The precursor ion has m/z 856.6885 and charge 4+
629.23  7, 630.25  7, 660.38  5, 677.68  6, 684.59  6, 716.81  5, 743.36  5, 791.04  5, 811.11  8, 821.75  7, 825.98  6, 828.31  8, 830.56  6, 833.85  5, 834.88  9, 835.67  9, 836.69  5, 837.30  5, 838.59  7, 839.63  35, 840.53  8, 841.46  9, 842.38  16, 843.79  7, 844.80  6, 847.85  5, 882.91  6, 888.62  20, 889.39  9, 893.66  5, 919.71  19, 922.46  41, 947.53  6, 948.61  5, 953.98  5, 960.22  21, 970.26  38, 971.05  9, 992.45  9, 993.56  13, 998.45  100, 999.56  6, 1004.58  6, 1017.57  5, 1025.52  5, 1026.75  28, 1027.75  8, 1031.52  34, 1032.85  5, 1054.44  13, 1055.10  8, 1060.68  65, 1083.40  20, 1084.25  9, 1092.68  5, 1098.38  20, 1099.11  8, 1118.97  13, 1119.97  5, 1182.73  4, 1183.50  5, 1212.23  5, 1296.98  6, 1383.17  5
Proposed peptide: MNSVDLTADLQALLTC(+57.02)PNVRHNLSAAQLTEK, probability 99%
Chemical formula: C144H243N43O49S2; Theoretical neutral mass: 3422.7286 Da; Precursor mass error: -1.1 ppm; Bond coverage: 12 of 30; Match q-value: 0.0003; Protein's organism: Bacillus subtilis; Observed mass: 3422.725 Da; Stretches of unproven order: M1-S3, D5-L6, A8-D9, P17-K31
Fragment matches: 660.38 b6, 839.63 y15^2, 888.62 y24^3, 919.71 y16^2, 922.46 b17^2 or y25^3, 947.53 b9, 960.22 y26^3 or y9, 970.26 y17^2, 998.45 y27^3, 1026.75 y18^2, 1031.52 y28^3, 1060.68 b10 or y29^3, 1083.40 y19^2, 1098.38 y30^3 or b20-H2O^2, 1118.97 y20^2, 1182.73 y21^2

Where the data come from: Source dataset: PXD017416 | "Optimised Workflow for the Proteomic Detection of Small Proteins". The sample analysed here came from Bacillus subtilis subsp. subtilis str. 168. The proteins were cleaved with trypsin. The spectra were recorded with CID fragmentation. Fragment tolerance: 0.5 m/z.